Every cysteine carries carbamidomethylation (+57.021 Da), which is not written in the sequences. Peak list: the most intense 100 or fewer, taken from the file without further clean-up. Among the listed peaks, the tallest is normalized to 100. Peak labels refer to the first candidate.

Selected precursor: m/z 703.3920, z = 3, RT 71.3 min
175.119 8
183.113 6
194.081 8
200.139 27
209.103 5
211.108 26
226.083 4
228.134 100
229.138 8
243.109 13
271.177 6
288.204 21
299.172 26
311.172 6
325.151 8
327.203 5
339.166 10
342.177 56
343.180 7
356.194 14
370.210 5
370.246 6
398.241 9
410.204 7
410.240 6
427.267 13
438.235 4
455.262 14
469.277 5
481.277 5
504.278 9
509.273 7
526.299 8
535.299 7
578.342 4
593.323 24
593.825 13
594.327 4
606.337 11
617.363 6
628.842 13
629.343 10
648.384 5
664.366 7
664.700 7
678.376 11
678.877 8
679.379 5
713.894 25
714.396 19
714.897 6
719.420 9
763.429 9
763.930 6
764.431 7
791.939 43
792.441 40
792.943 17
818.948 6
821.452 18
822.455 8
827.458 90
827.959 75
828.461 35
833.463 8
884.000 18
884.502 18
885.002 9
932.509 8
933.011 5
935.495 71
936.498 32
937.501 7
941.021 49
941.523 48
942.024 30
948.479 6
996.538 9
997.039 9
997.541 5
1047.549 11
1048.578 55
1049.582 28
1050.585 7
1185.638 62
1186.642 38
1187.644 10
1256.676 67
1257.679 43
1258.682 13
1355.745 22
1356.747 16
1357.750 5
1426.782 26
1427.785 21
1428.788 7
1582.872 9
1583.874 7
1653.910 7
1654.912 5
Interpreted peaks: 228.134 = b2; 827.458 = y16^2; 827.959 = y16^2 iso1; 935.495 = y8; 1256.676 = y11; 1185.638 = y10; 342.177 = b3; 1048.578 = y9; 941.021 = y18^2; 941.523 = y18^2 iso1; 791.939 = y15^2; 1257.679 = y11 iso1; 792.441 = y15^2 iso1; 1186.642 = y10 iso1; 828.461 = y16^2 iso2; 936.498 = y8 iso1; 942.024 = y18^2 iso2; 1049.582 = y9 iso1; 200.139 = a2; 299.172 = internal-NIA; 1426.782 = y13; 211.108 = b2-NH3; 713.894 = y13^2; 593.323 = y10^2; 1355.745 = y12; 1427.785 = y13 iso1; 288.204 = y2; 714.396 = y13^2 iso1; 884.000 = y17^2; 884.502 = y17^2 iso1; 821.452 = y7; 792.943 = y15^2 iso2; 1356.747 = y12 iso1; 356.194 = internal-QNI; 455.262 = b4; 427.267 = a4; 628.842 = y11^2; 1258.682 = y11 iso2; 593.825 = y10^2 iso1; 243.109 = internal-QN; 678.376 = y12^2; 629.343 = y11^2 iso1; 1187.644 = y10 iso2; 763.429 = y14^2; 504.278 = y4; 997.039 = y19-NH3^2 iso1; 1582.872 = y15; 885.002 = y17^2 iso2; 996.538 = y19-NH3^2; 526.299 = b5; 175.119 = y1; 932.509 = y18-NH3^2; 229.138 = b2 iso1; 325.151 = b3-NH3; 822.455 = y7 iso1; 678.877 = y12^2 iso1; 764.431 = y14^2 iso2; 509.273 = b5-NH3; 1050.585 = y9 iso2; 1583.874 = y15 iso1; 937.501 = y8 iso2; 343.180 = b3 iso1; 1428.788 = y13 iso2; 1653.910 = y16; 714.897 = y13^2 iso2; 617.363 = y5; 271.177 = y2-NH3; 763.930 = y14^2 iso1; 818.948 = y16-NH3^2; 1654.912 = y16 iso1; 933.011 = y18-NH3^2 iso1; 997.541 = y19-NH3^2 iso2; 209.103 = internal-AH; 1357.750 = y12 iso2; 679.379 = y12^2 iso2; 327.203 = internal-GVAV; 578.342 = b12-H2O^2; 594.327 = y10^2 iso2; 438.235 = b4-NH3
Possible peptides:
1. VQNIAGVAVAHINGFISELR	secure
Share of listed intensity explained: 92%; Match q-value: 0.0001

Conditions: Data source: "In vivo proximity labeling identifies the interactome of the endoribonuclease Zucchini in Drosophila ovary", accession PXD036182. The sample comes from Drosophila melanogaster. Conditions of this sample: material: ovary; genotype: transgenic Zucchini-TurboID; treatment: bait: Zucchini-TurboID; extract: streptavidin-enriched biotinylated peptides. Proteolysis was carried out with trypsin. Instrument and fragmentation method: Orbitrap Eclipse, HCD.